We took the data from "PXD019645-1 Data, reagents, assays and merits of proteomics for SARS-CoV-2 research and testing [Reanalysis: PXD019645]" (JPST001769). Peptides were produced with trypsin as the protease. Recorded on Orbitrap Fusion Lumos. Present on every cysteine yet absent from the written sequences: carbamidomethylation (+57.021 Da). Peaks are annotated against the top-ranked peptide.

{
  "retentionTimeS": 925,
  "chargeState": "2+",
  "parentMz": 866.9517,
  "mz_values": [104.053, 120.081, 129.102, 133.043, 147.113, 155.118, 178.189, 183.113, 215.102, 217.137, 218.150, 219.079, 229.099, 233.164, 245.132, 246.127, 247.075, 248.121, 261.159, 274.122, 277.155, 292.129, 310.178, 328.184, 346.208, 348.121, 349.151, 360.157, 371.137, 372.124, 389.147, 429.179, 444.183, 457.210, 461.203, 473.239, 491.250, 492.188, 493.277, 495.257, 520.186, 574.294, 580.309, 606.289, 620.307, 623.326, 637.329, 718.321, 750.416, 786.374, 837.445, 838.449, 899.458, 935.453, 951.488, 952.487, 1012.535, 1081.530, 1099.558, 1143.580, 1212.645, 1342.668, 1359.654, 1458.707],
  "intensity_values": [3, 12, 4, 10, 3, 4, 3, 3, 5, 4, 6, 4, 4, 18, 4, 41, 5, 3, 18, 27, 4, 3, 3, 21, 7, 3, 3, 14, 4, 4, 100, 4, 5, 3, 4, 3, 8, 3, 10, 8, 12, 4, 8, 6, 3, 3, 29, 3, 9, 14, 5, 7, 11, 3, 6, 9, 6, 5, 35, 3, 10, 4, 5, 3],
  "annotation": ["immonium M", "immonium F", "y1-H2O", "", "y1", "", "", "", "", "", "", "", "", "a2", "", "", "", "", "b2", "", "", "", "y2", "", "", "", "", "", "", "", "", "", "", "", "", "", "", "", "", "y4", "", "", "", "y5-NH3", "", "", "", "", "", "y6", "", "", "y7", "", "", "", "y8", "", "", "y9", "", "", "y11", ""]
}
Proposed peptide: IFLTDMIIYQGQYK (0.99)
Modifications: none; Calculated monoisotopic mass: 1731.8906 Da; Precursor error: -1.0 ppm; Explained intensity: 19%; Bond coverage: 9 of 13; Measured neutral mass: 1731.889 Da; Order not shown by the fragments: I1-F2, T4-D5, Y9-Q10, G11-Q12
Likely also present: CLDMIFNSIGSFQAK/2 at m/z 865.91, with y2 (218.150); b2 (274.122); y3 (346.208); b3 (389.147); y4 (493.277); b4 (520.186); y5 (580.309); y6 (637.329); y7 (750.416); y8 (837.445); y9 (951.488)